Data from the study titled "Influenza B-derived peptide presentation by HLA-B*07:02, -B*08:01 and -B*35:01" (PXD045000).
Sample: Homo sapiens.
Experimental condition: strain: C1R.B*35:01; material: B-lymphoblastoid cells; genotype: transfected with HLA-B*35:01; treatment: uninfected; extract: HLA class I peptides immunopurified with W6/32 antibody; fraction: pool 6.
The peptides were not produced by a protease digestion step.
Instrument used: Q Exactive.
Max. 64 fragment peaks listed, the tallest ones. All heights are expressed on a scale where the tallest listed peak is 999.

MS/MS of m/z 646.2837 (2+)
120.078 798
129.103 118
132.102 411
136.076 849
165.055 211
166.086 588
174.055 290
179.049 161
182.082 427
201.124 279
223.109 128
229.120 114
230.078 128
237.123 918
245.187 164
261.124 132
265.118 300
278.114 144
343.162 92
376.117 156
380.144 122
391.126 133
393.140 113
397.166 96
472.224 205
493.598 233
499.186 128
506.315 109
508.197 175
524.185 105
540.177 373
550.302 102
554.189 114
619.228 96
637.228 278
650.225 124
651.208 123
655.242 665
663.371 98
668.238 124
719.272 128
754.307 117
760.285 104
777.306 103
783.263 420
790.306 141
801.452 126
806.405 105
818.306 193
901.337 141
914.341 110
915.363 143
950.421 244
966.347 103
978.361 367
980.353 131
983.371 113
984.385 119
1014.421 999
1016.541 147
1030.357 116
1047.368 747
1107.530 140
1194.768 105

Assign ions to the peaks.
  132.102 y1
  136.076 imm. Y
  237.123 a2
  245.187 y2
  265.118 b2
  343.162 internal NDL
  380.144 b3
  391.126 internal DQM[+15.9949]
  393.140 internal YND
  508.197 b4
  540.177 internal M[+15.9949]YND
  554.189 internal YDQM[+15.9949]
  637.228 b5-18
  655.242 b5
  754.307 b6-64
  790.306 a6
  818.306 b6
  914.341 b7-18
  983.371 b8-64
  1030.357 b8-17
  1047.368 b8

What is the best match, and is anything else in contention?
* TYDQM[+15.9949]YNDLL (confidence 99%)

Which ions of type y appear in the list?
y1 and y2.

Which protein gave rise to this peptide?
RNA polymerase II subunit A C-terminal domain phosphatase SSU72 (SSU72, Q9NP77), residues 60 to 69.